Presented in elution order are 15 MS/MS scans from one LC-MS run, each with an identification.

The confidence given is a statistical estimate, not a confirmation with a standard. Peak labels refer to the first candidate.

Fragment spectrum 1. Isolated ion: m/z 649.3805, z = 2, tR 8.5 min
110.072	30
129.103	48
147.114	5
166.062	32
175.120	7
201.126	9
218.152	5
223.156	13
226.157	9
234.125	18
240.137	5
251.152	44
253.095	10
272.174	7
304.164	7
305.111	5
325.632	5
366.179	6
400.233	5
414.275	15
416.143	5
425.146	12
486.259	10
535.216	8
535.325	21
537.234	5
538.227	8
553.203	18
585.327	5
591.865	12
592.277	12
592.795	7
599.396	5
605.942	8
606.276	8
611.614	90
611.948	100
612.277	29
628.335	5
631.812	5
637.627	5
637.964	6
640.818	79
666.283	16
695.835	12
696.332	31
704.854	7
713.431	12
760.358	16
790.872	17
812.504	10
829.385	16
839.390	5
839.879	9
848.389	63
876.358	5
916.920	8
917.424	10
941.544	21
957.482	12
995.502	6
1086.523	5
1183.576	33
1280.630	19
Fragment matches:
129.103	y1-H2O
535.325	y10++
941.544	y9
414.275	y4
713.431	y7
591.865	y11++
812.504	y8
486.259	b4
201.126	a2
218.152	y2
147.114	y1
585.327	b5
599.396	y6
Call: DLKEVNGKPVAK 0.90
Chemical formula: C57H100N16O18
Mass error: +4.8 ppm
Intensity explained: 16%
Peptide ends: one end was not made by the enzyme

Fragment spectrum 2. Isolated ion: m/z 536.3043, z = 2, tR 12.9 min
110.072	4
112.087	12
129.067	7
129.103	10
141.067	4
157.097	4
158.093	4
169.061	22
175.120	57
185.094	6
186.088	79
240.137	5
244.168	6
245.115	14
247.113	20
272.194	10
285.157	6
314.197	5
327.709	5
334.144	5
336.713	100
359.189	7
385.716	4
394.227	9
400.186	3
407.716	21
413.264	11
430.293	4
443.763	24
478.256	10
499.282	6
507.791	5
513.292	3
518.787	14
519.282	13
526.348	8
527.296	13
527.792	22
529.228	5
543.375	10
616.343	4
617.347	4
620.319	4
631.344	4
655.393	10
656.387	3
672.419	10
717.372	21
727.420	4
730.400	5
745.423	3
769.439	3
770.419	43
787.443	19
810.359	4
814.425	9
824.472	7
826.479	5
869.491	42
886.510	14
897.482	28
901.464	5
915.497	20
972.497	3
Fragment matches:
336.713	y5++
186.088	b2
175.120	y1
770.419	y6-NH3
869.491	y7-NH3
897.482	b8
443.763	y7++
527.792	prec-NH3++
169.061	b2-NH3
787.443	y6
886.510	y7
527.296	prec-H2O++
112.087	Imm-R-NH3
413.264	y3-NH3
272.194	y4++
655.393	y5-NH3
672.419	y5
543.375	y4
394.227	y6++
526.348	y4-NH3
285.157	b3
499.282	y8-NH3++
529.228	b5
327.709	y5-H2O++
507.791	y8++
314.197	y2-NH3
430.293	y3
158.093	a2
385.716	y6-NH3++
400.186	b4
769.439	y6-H2O
Call: GQVDEIVRR 0.99
Chemical formula: C44H78N16O15
Mass error: +10.1 ppm
Intensity explained: 70%
Peptide ends: one end was not made by the enzyme

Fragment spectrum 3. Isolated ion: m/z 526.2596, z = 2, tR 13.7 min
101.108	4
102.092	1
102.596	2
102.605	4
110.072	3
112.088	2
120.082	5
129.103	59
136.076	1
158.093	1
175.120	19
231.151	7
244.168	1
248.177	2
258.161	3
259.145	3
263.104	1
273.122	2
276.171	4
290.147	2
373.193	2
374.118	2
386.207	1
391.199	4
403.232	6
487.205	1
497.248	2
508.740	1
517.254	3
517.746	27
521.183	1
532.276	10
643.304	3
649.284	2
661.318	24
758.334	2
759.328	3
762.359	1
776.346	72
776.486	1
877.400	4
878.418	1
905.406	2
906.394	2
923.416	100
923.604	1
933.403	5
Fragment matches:
923.416	y7
776.346	y6
517.746	prec-NH3++
661.318	y5
175.120	y1
532.276	y4
403.232	y3
120.082	Imm-F
101.108	a1
877.400	b7
276.171	b2
391.199	b3
258.161	b2-H2O
259.145	b2-NH3
517.254	prec-H2O++
643.304	y5-H2O
273.122	y2-NH3
906.394	y7-NH3
905.406	y7-H2O
758.334	y6-H2O
374.118	int DEE
649.284	b5
112.088	Imm-R-NH3
373.193	b3-H2O
290.147	y2
248.177	a2
386.207	y3-NH3
263.104	int FD
158.093	y1-NH3
487.205	int DEEL
Call: KFDEELDR 0.99
Chemical formula: C45H70N12O17
Mass error: +6.1 ppm
Intensity explained: 77%
Peptide ends: one end was not made by the enzyme

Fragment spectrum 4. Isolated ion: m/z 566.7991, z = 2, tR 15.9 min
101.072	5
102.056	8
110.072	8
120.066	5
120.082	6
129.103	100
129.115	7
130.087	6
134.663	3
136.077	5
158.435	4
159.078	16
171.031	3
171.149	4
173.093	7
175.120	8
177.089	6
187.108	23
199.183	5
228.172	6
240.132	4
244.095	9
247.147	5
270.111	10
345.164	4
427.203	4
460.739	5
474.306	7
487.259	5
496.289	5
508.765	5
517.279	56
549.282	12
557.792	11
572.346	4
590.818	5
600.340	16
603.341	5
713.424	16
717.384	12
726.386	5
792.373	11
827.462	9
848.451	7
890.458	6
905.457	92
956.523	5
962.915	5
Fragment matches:
713.424	b7
600.340	b6
159.078	y2-H2O
557.792	prec-H2O++
827.462	b8
102.056	y1-H2O
177.089	y2
956.523	b9
120.066	y1
487.259	b5
572.346	a6
Call: KAASELINEGT 0.99
Chemical formula: C47H81N13O19
Mass error: +5.7 ppm
Intensity explained: 17%
Peptide ends: one end was not made by the enzyme

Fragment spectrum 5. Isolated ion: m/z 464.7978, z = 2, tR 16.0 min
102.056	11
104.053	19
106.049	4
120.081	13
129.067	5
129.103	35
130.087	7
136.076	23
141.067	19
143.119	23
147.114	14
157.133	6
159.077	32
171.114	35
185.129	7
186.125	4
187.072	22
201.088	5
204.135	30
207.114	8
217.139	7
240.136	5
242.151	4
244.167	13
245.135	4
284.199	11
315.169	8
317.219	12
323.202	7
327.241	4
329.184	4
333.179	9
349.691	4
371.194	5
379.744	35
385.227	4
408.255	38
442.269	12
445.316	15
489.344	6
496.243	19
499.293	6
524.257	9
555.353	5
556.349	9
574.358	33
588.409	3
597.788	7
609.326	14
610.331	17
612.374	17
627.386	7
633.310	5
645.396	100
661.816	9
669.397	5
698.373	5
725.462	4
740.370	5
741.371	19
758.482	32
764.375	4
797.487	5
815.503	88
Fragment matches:
645.396	y6
815.503	y8
408.255	y8++
129.103	y1-H2O
379.744	y7++
171.114	b2
574.358	y5
758.482	y7
204.135	y2
143.119	a2
612.374	b6
445.316	y4
147.114	y1
317.219	y3
442.269	int LAEK
284.199	b3
102.056	Imm-E
556.349	y5-H2O
627.386	y6-H2O
130.087	y1-NH3
185.129	int LA
323.202	y6++
157.133	int LA-CO
371.194	int GLAE
201.088	int AE
797.487	y8-H2O
186.125	y2-H2O
242.151	int GLA
725.462	b7
329.184	int AEK
Call: LGLAEKLGK 0.99
Chemical formula: C42H77N11O12
Mass error: +6.2 ppm
Intensity explained: 64%
Peptide ends: one end was not made by the enzyme

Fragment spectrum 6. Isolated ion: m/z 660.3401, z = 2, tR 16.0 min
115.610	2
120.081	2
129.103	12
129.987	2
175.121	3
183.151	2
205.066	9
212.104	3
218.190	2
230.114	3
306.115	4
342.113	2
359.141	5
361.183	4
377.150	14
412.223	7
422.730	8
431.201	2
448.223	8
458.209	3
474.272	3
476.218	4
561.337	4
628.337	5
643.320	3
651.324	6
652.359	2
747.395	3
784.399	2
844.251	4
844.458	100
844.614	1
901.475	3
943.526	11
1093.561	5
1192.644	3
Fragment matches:
844.458	y8
377.150	b4
943.526	y9
205.066	int GM(ox)
448.223	a5
422.730	y8++
412.223	b5-CH4SO
651.324	prec-H2O++
628.337	y6-H2O
359.141	b4-H2O
476.218	b5
306.115	int TGM(ox)
361.183	y3
212.104	b3-H2O
747.395	y7
458.209	b5-H2O
230.114	b3
175.121	y1
474.272	y4
Call: ATGM(ox)VPTTAIGER 0.99
Chemical formula: C54H94N16O20S
Mass error: +8.0 ppm
Intensity explained: 79%
Peptide ends: one end was not made by the enzyme

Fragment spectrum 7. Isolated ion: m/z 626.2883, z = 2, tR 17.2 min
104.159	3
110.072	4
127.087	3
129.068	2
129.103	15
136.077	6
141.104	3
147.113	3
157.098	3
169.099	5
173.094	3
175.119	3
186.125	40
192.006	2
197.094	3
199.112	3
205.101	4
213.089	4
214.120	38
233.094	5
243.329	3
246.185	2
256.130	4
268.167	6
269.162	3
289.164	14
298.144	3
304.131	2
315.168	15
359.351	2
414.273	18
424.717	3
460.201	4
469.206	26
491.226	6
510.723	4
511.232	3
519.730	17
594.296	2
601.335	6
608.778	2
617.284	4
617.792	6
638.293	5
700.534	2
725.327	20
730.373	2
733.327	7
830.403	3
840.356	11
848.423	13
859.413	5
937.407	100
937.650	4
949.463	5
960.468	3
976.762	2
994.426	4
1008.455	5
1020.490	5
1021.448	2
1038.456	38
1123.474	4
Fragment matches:
937.407	y9
186.125	a2
1038.456	y10
214.120	b2
469.206	y9++
725.327	y7
519.730	y10++
315.168	b3
289.164	y3
840.356	y8
491.226	y5
638.293	y6
213.089	int PD
510.723	y10-H2O++
617.284	prec-H2O++
460.201	y9-H2O++
298.144	b3-NH3
175.119	y1
197.094	b2-NH3
Call: NVTPDSFSDGGR 0.99
Chemical formula: C51H78N16O21
Mass error: +7.4 ppm
Intensity explained: 65%
Peptide ends: one end was not made by the enzyme

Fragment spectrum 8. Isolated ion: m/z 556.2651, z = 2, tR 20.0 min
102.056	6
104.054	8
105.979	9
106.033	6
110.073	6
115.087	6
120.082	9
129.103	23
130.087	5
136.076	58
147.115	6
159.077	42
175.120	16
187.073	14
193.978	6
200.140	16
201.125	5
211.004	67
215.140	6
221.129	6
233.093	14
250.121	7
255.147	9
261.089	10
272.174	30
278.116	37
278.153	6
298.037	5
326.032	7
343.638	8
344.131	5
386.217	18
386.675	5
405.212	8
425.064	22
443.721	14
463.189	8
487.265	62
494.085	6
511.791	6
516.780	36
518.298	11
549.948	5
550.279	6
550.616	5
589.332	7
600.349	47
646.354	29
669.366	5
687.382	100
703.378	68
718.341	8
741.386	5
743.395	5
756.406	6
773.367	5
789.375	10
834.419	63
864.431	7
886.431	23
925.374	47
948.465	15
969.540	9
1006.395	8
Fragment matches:
703.378	y7
834.419	y8
136.076	Imm-Y
278.116	b2
646.354	y6
175.120	y1
948.465	y9
518.298	y4
261.089	b2-NH3
405.212	y3
104.054	Imm-M
589.332	y5
250.121	a2
102.056	Imm-E
Call: YNMGGALTER 0.99
Chemical formula: C46H74N14O16S
Mass error: +2.6 ppm
Intensity explained: 30%
Peptide ends: one end was not made by the enzyme

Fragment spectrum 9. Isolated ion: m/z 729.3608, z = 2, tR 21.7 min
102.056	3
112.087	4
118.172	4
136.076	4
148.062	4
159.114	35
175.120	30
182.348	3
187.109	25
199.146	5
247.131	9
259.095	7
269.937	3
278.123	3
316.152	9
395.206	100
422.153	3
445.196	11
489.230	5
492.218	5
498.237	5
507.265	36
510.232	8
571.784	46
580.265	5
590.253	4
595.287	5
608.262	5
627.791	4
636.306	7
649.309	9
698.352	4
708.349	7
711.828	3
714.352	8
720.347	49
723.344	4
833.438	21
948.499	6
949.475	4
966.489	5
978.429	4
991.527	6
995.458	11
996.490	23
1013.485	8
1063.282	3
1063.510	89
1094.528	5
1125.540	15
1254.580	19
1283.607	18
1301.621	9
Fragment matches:
395.206	y3
1063.510	b9
720.347	prec-H2O++
571.784	y9++
507.265	y8++
159.114	a2
175.120	y1
187.109	b2
996.490	y8-NH3
833.438	y7-NH3
1254.580	y10-NH3
1283.607	b11
1125.540	y9-NH3
445.196	b4
649.309	y5-NH3
316.152	b3
510.232	y4
636.306	y10++
259.095	int EE
608.262	b5
492.218	y4-H2O
580.265	a5
590.253	b5-H2O
136.076	Imm-Y
627.791	y10-NH3++
112.087	Imm-R-NH3
102.056	Imm-E
Call: SVEEYIARDGYR 0.99
Chemical formula: C63H96N18O22
Mass error: +8.5 ppm
Intensity explained: 81%
Peptide ends: one end was not made by the enzyme

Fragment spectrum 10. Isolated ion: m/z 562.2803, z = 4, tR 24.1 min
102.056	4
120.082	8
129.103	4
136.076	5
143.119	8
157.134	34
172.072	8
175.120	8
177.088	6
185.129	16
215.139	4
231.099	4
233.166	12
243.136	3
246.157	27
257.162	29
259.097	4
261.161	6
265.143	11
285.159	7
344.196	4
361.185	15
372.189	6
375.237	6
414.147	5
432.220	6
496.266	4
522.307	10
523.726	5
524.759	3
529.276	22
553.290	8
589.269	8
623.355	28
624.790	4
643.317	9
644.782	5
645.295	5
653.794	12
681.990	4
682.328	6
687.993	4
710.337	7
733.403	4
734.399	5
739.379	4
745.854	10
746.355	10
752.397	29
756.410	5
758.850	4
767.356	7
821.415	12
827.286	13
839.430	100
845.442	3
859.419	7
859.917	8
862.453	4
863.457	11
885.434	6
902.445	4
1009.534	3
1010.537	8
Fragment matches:
157.134	a2
246.157	y2
529.276	y5
185.129	b2
361.185	y3
265.143	y5++
746.355	b12++ M+1
745.854	b12++
643.317	y6
175.120	y1
859.917	b14++ M+1
859.419	b14++
885.434	y8
432.220	y4
136.076	Imm-Y
756.410	y7
102.056	Imm-E
624.790	b10++
902.445	y15++
739.379	y13++
687.993	y17+++
Call: ALEEYYGREHLEINPADAR 0.99
Chemical formula: C98H148N28O33
Mass error: +7.0 ppm
Intensity explained: 34%
Peptide ends: one end was not made by the enzyme

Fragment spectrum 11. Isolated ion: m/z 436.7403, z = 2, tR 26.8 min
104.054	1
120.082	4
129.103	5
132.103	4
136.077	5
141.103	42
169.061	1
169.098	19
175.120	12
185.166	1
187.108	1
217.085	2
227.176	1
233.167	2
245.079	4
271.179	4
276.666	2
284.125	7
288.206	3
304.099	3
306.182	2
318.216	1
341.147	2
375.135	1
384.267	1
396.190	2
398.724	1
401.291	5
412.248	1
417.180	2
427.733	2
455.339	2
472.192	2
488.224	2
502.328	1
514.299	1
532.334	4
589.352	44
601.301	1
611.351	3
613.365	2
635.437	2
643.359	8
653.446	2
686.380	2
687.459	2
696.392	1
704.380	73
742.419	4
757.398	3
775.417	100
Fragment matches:
775.417	y7
704.380	y6
589.352	y5
141.103	a2
169.098	b2
175.120	y1
284.125	b3
401.291	y3
271.179	y2-NH3
532.334	y4
304.099	int DGM
288.206	y2
341.147	b4
472.192	b5
427.733	prec-H2O++
417.180	int DGMI
375.135	int ADGM
104.054	Imm-M
227.176	int II
384.267	y3-NH3
Call: PADGMIIR 0.99
Chemical formula: C37H65N11O11S
Mass error: +8.6 ppm
Intensity explained: 82%
Peptide ends: one end was not made by the enzyme

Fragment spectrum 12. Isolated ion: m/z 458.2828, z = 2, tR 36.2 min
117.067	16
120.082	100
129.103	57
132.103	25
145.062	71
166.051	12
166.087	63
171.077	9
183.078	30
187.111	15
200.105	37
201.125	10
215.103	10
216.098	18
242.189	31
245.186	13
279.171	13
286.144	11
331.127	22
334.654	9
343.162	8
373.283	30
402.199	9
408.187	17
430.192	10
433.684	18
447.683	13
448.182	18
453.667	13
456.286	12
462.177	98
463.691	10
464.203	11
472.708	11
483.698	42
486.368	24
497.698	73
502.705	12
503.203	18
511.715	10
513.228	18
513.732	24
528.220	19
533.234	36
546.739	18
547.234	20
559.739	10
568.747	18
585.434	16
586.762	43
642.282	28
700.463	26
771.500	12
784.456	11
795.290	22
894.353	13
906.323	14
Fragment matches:
145.062	b2
373.283	y3
700.463	y6
132.103	y1
486.368	y4
331.127	b4
216.098	b3
117.067	a2
585.434	y5
245.186	y2
771.500	y7
456.286	int DVLK
784.456	b8
430.192	b5
402.199	a5
343.162	int GADV
Call: SGADVLKLL 0.99
Chemical formula: C41H74N10O13
Mass error: +8.0 ppm
Intensity explained: 23%
Peptide ends: one end was not made by the enzyme

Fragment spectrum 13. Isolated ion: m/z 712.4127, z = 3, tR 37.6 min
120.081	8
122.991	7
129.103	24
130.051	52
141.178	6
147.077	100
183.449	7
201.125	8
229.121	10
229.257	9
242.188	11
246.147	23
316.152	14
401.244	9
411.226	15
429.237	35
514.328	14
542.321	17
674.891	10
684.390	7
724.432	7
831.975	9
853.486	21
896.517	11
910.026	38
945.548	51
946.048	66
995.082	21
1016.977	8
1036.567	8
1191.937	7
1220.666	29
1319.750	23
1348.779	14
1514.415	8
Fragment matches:
147.077	y1
946.048	b18++ M+1
130.051	y1-NH3
945.548	b18++
910.026	b17++
429.237	b4
246.147	y2
853.486	b16++
995.082	b19++
542.321	b5
411.226	b4-H2O
316.152	b3
514.328	a5
242.188	int IK
229.121	b2
401.244	a4
201.125	a2
724.432	b14++
Call: LDSLIKPPGSLGRLEELAVQ 0.90
Chemical formula: C95H163N25O30
Mass error: +7.7 ppm
Intensity explained: 72%
Peptide ends: one end was not made by the enzyme

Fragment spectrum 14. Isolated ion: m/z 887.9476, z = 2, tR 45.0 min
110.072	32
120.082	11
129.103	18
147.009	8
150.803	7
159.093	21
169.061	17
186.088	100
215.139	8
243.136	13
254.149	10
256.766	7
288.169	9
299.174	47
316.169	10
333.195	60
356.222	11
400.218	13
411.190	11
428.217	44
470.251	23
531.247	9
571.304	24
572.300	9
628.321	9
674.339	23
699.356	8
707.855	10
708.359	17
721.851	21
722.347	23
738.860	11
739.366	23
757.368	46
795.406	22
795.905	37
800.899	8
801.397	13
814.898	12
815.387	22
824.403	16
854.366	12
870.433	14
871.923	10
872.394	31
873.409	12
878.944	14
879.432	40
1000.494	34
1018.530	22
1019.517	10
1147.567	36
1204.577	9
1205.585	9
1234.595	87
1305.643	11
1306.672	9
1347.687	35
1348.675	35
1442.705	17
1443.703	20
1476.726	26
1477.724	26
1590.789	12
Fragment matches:
186.088	b2
1234.595	y10
333.195	y2
299.174	b3
757.368	y6
428.217	b4
879.432	prec-NH3++
795.905	y13++ M+1
1147.567	y9
1347.687	y11
1000.494	y8
110.072	Imm-H
872.394	y7
1477.724	y12 M+1
1476.726	y12
571.304	y4
739.366	y6-H2O
722.347	b13++ M+1
674.339	y11++
470.251	y3
795.406	y13++
1018.530	b9
159.093	Imm-W
721.851	b13++
1443.703	b13 M+1
129.103	y1-H2O
169.061	b2-NH3
1442.705	b13
878.944	prec-H2O++
243.136	int LE
814.898	b14++
411.190	b4-NH3
356.222	int LEL
1305.643	b12
120.082	Imm-F
738.860	y12++
316.169	y2-NH3
215.139	int LE-CO
Call: GQLELSFKDGETHWK 0.99
Chemical formula: C80H119N21O25
Mass error: +6.8 ppm
Intensity explained: 78%
Peptide ends: one end was not made by the enzyme

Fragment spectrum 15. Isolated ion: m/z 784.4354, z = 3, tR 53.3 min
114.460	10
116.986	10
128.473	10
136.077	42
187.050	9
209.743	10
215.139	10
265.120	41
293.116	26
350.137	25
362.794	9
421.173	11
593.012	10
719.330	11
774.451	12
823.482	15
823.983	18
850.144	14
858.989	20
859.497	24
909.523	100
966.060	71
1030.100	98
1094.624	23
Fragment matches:
909.523	y16++
1030.100	y19++
966.060	y17++
136.077	Imm-Y
265.120	a2
293.116	b2
350.137	b3
859.497	y15++ M+1
1094.624	y20++
858.989	y15++
823.983	y14++ M+1
823.482	y14++
421.173	b4
215.139	int IT
Call: YEGAITAVSYAEILLNQAIRR 0.90
Chemical formula: C105H171N29O32
Mass error: +8.4 ppm
Intensity explained: 83%
Peptide ends: one end was not made by the enzyme

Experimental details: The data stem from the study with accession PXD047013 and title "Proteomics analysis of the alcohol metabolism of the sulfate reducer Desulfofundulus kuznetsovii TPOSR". Taxonomy: Desulfofundulus sp. TPOSR. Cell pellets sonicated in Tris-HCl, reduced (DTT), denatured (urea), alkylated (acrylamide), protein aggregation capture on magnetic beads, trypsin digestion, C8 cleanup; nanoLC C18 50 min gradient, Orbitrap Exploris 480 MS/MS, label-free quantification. Experimental condition: strain: TPOSR (DSM 110707); genome: GCF_011393055.1; material: cells; treatment: methanol (20 mM) as electron donor; time: mid-exponential phase. Cleaved with trypsin. Acquired on Orbitrap Exploris 480 with HCD.